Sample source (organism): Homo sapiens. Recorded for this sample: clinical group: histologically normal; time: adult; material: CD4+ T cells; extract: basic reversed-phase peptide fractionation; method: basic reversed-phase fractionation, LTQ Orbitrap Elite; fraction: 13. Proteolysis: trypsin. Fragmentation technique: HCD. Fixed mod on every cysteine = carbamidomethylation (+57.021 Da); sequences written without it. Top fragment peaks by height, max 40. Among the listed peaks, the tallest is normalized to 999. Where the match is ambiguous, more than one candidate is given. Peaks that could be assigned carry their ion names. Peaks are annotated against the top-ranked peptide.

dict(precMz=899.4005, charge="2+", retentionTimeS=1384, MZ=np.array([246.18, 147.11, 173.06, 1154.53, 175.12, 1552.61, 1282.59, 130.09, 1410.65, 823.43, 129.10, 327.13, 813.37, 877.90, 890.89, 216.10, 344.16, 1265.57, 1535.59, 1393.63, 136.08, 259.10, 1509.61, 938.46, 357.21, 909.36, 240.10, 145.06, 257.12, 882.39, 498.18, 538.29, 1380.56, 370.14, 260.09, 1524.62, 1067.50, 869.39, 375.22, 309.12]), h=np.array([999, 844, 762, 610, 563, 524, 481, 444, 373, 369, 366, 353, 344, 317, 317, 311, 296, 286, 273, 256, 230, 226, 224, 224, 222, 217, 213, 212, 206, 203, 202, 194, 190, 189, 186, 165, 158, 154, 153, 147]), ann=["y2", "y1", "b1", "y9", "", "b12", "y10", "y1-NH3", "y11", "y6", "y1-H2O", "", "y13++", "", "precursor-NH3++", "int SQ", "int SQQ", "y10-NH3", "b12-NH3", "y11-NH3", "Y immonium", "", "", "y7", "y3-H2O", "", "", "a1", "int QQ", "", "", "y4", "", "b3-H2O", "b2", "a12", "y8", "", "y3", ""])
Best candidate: (+43.01)-ESQQQSEDREYEVK (prob. 99%)
PTMs: carbamylation on the N-terminus | Chemical formula: C72H112N22O32 | Precursor error: +2.9 ppm | Intensity explained: 77% | Protein match: Sterile alpha motif domain-containing protein 9 (SAMD9, Q5K651) | Measured neutral mass: 1796.786 Da | Residues the ladder does not order: R9-E10